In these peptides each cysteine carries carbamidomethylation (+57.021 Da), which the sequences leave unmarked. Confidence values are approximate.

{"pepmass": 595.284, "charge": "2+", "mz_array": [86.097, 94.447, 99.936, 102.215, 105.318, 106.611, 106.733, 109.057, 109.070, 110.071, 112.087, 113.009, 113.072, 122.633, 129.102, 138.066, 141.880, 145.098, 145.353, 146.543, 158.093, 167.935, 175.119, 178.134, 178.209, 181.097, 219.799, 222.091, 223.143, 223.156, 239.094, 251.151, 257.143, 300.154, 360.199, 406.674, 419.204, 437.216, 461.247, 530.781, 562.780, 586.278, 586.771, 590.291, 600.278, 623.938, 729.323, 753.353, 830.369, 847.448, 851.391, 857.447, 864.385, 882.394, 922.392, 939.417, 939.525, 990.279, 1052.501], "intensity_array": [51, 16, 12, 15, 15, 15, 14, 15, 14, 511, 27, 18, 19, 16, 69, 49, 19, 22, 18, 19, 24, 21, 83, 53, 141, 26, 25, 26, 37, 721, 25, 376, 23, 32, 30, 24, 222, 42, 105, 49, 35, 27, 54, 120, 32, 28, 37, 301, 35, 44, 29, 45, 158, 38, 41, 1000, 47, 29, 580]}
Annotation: no ion series assigned
Possible peptides: not identified

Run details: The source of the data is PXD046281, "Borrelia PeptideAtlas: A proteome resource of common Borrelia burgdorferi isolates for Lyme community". The material is from Borreliella burgdorferi. Conditions of this sample: run type: fraction series; strain: B31-5A4; extract: total proteome, high pH reversed-phase fractionation; fraction: fraction 11.